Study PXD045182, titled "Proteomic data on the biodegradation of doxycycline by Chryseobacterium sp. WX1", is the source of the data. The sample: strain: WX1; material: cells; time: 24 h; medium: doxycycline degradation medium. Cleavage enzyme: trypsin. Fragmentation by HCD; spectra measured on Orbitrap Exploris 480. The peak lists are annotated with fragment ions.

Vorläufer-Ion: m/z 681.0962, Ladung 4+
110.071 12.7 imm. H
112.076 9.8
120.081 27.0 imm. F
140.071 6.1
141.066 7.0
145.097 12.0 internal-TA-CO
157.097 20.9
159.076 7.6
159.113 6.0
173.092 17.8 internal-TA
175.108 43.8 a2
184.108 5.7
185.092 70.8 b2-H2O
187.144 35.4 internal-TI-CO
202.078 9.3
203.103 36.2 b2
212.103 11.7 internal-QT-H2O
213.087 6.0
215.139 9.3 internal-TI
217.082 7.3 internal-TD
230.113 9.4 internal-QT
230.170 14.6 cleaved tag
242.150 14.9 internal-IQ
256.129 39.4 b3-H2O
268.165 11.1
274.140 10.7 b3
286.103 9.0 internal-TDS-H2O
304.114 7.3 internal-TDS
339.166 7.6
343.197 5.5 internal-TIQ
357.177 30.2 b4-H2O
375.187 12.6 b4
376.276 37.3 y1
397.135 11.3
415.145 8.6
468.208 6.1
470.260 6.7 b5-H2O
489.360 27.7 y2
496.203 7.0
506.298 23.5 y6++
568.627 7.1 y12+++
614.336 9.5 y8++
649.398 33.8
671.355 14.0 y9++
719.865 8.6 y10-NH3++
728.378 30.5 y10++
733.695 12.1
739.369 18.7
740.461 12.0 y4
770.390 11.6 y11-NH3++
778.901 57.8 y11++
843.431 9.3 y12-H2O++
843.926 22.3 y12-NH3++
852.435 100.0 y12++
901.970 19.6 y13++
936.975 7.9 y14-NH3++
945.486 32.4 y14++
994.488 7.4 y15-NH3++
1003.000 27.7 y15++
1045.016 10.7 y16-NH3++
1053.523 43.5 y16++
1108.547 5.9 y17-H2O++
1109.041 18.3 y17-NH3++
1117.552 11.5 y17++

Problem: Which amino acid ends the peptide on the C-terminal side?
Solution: Lysine, K.

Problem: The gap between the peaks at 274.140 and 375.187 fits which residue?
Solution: Observed 101.047, residue mass 101.048, matched to threonine (T).

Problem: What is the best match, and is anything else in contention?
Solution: {"TTATIQTDSVFTNNTDRDNHLK(+229.16)": "99%"}

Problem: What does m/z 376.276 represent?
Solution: m/z 376.276 corresponds to y1, i.e. the last residue (K), charge 1+.

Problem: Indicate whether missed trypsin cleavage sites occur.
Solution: 1 missed, following R17.

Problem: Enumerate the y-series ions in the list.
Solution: y1, y2, y4, y6, y8, y9, y10, y11, y12, y13, y14, y15, y16 and y17.

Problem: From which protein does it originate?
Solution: Polyisoprenoid-binding protein (EG352_18730, A0A1Z3W806, Chryseobacterium indologenes), residues 49 to 70; it is shared, with other genes numbering 2.